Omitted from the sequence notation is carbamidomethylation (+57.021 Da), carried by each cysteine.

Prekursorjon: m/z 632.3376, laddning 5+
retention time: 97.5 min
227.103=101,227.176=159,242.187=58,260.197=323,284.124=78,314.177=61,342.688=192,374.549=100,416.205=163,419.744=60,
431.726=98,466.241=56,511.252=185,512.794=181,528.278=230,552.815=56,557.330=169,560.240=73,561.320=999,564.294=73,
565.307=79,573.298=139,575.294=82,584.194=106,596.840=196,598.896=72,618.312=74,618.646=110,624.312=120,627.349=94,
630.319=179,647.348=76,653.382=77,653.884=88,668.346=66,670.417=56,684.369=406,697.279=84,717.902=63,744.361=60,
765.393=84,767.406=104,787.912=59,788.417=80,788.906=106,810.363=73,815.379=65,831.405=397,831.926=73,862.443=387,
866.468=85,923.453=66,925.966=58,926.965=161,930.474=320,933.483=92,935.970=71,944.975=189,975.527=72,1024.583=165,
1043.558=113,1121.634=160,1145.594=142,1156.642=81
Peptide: KGDLNVGM(ox)VLILPEGFELAPPDRVPAEIK with an aluminium ion in place of three protons (+23.958 Da) (unlocalised) (probable)
From protein: Cytochrome f (petA, P23577); Location: 97-125; Precursor neutral mass: 3156.652 Da
Annotation:
561.32	y10^2
684.37	b7
831.41	b8
862.44	b16^2
260.20	y2
930.47	b9
528.28	b5
596.84	y11^2
342.69	b7^2
944.98	y17^2
511.25	b5-NH3
512.79	y9^2
630.32	y17^3
557.33	y5
1024.58	y9
416.21	b8^2
926.97	b17^2
1121.63	y10
227.18	internal LI
1043.56	b10
584.19	internal PE(al)GFE
788.91	b15^2
767.41	b8-CH4SO
374.55	y10^3
627.35	b6
653.88	y12^2 13C
697.28	internal PE(al)GFEL
1156.64	b11
565.31	internal PPDRV
284.12	b3-NH3
653.38	y12^2
935.97	y17-H2O^2
717.90	y13^2
314.18	b6^2
242.19	y2-H2O
466.24	internal PPDR

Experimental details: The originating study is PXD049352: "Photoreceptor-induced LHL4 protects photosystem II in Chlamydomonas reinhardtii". Organism of origin: Chlamydomonas reinhardtii. Enzyme used for proteolysis: trypsin. The instrument used was Orbitrap Exploris 480.